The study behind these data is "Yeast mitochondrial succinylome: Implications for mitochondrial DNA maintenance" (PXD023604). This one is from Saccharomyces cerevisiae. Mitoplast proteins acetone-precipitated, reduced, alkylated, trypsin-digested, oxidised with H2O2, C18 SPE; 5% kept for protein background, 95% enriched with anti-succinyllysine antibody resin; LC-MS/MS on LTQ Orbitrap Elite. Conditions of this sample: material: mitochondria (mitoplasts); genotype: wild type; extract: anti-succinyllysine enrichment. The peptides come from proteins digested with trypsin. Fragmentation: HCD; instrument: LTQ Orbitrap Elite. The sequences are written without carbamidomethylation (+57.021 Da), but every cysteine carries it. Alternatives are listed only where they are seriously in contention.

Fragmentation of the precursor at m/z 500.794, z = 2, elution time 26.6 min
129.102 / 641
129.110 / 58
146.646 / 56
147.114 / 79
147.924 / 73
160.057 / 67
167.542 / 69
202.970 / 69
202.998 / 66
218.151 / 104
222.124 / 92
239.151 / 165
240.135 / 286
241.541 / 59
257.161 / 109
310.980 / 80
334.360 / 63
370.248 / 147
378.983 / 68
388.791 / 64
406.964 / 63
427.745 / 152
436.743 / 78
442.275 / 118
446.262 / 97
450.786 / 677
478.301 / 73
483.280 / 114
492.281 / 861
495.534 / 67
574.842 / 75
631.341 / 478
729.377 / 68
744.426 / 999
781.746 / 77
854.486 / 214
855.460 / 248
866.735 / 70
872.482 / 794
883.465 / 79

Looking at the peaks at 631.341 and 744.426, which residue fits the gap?
Difference 113.085, in line with leucine or isoleucine (L/I) (residue mass 113.084).

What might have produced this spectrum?
KQLGQK[Succinyl]AK
Assignment confidence: 99%
Other possibilities: n/a

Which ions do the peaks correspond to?
mz,ion
147.114,y1
218.151,y2
446.262,y3
631.341,y5
744.426,y6
872.482,y7
436.743,y7 2+
257.161,b2
370.248,b3
854.486,b7
427.745,b7 2+
129.102,y1-H2O
855.460,y7-NH3
239.151,b2-H2O
240.135,b2-NH3
492.281,precursor-NH3 2+

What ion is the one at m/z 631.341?
At m/z 631.341: y5, corresponding to the last 5 residues (GQKAK), charge 1+.